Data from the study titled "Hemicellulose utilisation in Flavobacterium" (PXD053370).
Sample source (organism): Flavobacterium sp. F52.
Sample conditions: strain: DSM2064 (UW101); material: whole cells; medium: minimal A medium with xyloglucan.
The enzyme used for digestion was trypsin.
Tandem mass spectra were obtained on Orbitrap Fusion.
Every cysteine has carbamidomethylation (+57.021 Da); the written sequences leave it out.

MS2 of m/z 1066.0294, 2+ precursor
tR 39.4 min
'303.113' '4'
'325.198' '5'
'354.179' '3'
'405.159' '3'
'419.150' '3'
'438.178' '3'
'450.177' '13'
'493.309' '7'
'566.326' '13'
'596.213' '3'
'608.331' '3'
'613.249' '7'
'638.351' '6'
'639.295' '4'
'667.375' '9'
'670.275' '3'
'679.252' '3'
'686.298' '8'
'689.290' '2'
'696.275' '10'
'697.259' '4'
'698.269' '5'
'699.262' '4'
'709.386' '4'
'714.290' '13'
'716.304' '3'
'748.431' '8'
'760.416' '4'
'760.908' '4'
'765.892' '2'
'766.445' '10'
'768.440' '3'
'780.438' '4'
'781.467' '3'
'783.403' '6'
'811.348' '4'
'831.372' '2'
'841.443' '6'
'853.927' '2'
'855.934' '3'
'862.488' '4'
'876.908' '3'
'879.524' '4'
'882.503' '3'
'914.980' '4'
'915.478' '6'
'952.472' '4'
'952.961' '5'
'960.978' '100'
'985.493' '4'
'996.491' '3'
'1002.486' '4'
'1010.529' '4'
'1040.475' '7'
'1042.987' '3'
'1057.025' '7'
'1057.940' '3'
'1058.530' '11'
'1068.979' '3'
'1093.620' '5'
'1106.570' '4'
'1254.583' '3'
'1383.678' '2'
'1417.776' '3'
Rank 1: GNMFYTPTIQEQIDAFKK (0.90)
Modifications: none
Explained intensity: 27%
Bond coverage: 8 of 17
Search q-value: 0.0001
Stretches of unproven order: G1-M3, T8-I9, Q10-I13, A15-K18
Peaks accounted for: 303.113 = b3, 450.177 = b4, 493.309 = y4, 596.213 = b5-NH3, 608.331 = y5, 613.249 = b5, 686.298 = a6, 696.275 = b6-H2O, 697.259 = b6-NH3, 709.386 = y12^2+, 714.290 = b6, 811.348 = b7, 841.443 = y14^2+, 914.980 = y15^2+, 915.478 = y15^2+ iso1, 1057.025 = precursor-H2O^2+, 1106.570 = y9, 1417.776 = y12